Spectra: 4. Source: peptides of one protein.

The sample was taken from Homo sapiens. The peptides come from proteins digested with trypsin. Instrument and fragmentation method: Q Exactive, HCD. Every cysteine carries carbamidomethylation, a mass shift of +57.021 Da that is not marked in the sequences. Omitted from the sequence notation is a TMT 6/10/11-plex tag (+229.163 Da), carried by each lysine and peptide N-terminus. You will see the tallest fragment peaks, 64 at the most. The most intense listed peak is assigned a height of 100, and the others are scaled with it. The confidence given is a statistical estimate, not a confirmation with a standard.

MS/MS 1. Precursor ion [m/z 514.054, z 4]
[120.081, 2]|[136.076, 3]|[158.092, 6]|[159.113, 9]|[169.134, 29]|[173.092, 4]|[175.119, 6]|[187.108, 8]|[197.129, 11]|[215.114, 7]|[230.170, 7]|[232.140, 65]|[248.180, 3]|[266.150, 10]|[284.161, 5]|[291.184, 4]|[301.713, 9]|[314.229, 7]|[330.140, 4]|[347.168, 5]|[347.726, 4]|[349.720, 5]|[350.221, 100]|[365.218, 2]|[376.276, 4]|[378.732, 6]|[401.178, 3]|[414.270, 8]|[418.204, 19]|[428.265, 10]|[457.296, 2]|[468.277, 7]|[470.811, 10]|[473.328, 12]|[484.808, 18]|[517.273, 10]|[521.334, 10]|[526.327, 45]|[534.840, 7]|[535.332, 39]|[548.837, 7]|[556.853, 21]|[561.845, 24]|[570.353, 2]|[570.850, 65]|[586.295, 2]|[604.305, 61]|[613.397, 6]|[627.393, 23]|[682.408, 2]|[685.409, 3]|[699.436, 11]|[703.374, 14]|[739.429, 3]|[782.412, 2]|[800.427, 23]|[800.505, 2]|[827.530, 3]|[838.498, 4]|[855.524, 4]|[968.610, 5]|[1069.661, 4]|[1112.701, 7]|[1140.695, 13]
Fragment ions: y1 +R = 175.119; y2 +G = 232.140; y3 +D = 347.168; y4 +A = 418.204; y5 +V = 517.273; y6 +S = 604.305; y7 +V = 703.374; y8 +P = 800.427; b4 = 699.436; b4(2+) = 350.221; b5(2+) +G = 378.732; b6 +V = 855.524; b6(2+) = 428.265; b7 +L = 968.610; b7(2+) = 484.808; b8 +T = 1069.661; b8(2+) = 535.332; b9 +A = 1140.695; b9(2+) = 570.850; b10(2+) +L = 627.393; y1-NH3 = 158.092; y2-NH3 = 215.114; y3-NH3 = 330.140; y4-NH3 = 401.178; y6-H2O = 586.295; y8-H2O = 782.412; b4-NH3 = 682.408; b5-NH3 = 739.429; b6-NH3 = 838.498; b8-H2O(2+) = 526.327; b9-H2O(2+) = 561.845; a6 = 827.530; a9 = 1112.701; internal VS-CO = 159.113; internal PV-CO = 169.134; internal TA = 173.092; internal VS = 187.108; internal PV = 197.129; internal PVS-H2O = 266.150; internal PVS = 284.161; intact tag = 230.170
Call: VRVN[+0.9840]GVLTALPVSVADGR
How sure: fairly high, 90%
Also possible: -

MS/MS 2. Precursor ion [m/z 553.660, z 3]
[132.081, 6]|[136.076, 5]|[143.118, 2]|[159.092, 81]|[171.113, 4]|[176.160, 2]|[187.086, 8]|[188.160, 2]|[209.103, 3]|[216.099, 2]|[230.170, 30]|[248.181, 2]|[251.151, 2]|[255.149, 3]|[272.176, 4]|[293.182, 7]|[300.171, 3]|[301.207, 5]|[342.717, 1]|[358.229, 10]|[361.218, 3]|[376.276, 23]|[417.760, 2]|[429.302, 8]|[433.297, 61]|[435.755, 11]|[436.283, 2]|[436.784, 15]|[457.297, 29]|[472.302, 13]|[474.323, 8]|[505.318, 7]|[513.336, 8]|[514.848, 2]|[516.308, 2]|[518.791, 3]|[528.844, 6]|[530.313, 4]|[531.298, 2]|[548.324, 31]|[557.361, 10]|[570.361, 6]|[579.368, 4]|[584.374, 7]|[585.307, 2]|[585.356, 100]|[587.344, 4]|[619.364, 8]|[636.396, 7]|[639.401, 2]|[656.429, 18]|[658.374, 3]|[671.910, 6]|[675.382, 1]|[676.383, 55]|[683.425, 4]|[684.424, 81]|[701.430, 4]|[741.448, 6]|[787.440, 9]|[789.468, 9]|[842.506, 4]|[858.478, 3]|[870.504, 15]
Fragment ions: y1 +K = 376.276; y2 +G = 433.297; y3 +N[+0.9840] = 548.324; y4 +A = 619.364; y5 +G = 676.383; y6 +L = 789.468; b1 +A = 301.207; b2 +G = 358.229; b3 +V = 457.297; b4 +Q = 585.356; b5 +V = 684.424; b6 +W = 870.504; y3-H2O = 530.313; y3-NH3 = 531.298; a3 = 429.302; a4 = 557.361; a5 = 656.429; a6 = 842.506; internal LG-CO = 143.118; internal LG = 171.113; internal WL-CO = 272.176; internal WL = 300.171; immonium W = 159.092; intact tag = 230.170
Call: AGVQVWLGAN[+0.9840]GK
How sure: high, 99%
Also possible: -

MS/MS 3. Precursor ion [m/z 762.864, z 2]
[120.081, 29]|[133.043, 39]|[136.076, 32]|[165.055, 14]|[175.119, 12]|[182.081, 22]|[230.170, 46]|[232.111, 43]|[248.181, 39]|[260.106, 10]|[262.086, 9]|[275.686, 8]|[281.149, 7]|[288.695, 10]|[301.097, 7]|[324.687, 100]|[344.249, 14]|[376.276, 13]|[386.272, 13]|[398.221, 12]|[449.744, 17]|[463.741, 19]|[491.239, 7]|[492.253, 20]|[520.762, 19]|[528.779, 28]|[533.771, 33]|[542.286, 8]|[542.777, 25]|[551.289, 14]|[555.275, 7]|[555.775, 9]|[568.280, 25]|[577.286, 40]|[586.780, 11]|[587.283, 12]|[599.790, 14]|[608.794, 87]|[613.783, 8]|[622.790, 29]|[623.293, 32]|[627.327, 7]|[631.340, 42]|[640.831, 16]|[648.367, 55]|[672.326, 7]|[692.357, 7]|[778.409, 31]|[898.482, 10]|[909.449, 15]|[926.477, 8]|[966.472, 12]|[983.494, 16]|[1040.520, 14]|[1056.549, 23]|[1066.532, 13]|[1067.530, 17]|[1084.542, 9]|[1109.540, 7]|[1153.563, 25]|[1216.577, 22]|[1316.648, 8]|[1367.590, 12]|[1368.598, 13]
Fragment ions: y1 +Y = 182.081; y2 +V = 281.149; b1 +R = 386.272; b3 +FD = 648.367; b5 +FM = 926.477; b5(2+) = 463.741; b6 +G = 983.494; b6(2+) = 492.253; b7 +T = 1084.542; b7(2+) = 542.777; b8(2+) +C = 622.790; b9(2+) +V = 672.326; b3-NH3 = 631.340; b4-NH3 = 778.409; b5-NH3 = 909.449; b6-NH3 = 966.472; b7-H2O = 1066.532; b7-H2O(2+) = 533.771; b8-H2O(2+) = 613.783; a5 = 898.482; a7 = 1056.549; immonium F = 120.081; immonium C(cam) = 133.043; immonium Y = 136.076; intact tag = 230.170; b8(2+) M+1 = 623.293; b7-H2O M+1 = 1067.530
Call: RFDFMGTCVY
How sure: high, 99%
Also possible: -

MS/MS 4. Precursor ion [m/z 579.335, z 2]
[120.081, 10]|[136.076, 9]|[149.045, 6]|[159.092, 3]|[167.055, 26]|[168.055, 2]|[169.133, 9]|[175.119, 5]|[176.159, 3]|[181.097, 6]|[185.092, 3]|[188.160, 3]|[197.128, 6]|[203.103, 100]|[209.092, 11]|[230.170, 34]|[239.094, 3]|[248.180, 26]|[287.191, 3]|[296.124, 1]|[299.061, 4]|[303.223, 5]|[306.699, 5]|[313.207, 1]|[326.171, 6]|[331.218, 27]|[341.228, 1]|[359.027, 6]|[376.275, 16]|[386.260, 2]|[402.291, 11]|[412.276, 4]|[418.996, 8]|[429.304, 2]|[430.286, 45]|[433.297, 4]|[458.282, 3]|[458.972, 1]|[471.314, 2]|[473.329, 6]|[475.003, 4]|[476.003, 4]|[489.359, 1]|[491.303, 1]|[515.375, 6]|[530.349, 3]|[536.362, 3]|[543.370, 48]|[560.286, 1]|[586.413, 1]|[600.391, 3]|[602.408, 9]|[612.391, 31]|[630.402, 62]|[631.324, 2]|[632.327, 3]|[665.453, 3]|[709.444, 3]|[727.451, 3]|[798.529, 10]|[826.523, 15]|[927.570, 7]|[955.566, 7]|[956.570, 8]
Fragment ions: y2 +PS = 203.103; b1 +T = 331.218; b2 +V = 430.286; b3 +L = 543.370; b4 +S = 630.402; b5 +P = 727.451; b6 +V = 826.523; b7 +E = 955.566; y2-H2O = 185.092; b2-H2O = 412.276; b4-H2O = 612.391; b5-H2O = 709.444; a1 = 303.223; a2 = 402.291; a3 = 515.375; a4 = 602.408; a6 = 798.529; a7 = 927.570; internal PV-CO = 169.133; internal PV = 197.128; internal PVE = 326.171; intact tag = 230.170; b7 M+1 = 956.570
Call: TVLSPVEPS
How sure: high, 99%
Also possible: -

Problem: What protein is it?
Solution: IgGFc-binding protein (FCGBP, Q9Y6R7).